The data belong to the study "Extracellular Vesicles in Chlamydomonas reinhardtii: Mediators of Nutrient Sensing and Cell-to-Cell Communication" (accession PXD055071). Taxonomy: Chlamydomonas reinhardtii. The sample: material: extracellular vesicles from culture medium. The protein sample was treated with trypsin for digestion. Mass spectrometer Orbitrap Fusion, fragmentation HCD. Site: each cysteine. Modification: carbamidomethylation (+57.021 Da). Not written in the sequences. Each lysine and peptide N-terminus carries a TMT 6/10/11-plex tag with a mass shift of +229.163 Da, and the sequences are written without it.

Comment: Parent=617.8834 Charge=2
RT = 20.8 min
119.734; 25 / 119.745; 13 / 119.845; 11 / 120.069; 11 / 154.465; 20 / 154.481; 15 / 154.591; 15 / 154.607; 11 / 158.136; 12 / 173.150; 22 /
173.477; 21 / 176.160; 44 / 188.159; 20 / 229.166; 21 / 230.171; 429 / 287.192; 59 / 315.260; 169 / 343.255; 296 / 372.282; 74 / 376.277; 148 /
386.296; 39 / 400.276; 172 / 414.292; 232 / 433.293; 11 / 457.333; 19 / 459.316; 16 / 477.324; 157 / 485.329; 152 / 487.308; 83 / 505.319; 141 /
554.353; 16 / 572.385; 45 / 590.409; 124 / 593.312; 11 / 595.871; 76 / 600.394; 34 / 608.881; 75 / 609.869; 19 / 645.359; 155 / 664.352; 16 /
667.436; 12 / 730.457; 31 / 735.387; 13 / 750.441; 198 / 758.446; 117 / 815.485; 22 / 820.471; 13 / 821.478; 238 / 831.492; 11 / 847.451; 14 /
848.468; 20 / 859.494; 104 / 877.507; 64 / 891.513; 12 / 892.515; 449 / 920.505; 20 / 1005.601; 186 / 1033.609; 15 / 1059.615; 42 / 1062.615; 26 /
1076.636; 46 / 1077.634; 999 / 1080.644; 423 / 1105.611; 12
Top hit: LAACLTK
Assignment confidence: 99%
Mods: only the fixed ones | Calculated monoisotopic mass: 1233.7521 Da | Mass error: +0.1 ppm | Explained intensity: 51% | Cleavages seen: 6 of 6 | Source protein: Golgi apparatus protein 1 (CHLRE_01g005050v5, A8JFZ2) | Position in protein: 78-84 | Species: Chlamydomonas reinhardtii | Observed mass: 1233.752 Da
Fragment ions: 230.171 [tag ion] | 315.260 [a1] | 343.255 [b1] | 376.277 [y1] | 386.296 [a2] | 414.292 [b2] | 457.333 [a3] | 459.316 [y2-H2O] | 477.324 [y2] | 485.329 [b3] | 590.409 [y3] | 608.881 [prec-H2O++] | 645.359 [b4] | 750.441 [y4] | 758.446 [b5] | 821.478 [y5] | 859.494 [b6] | 892.515 [y6]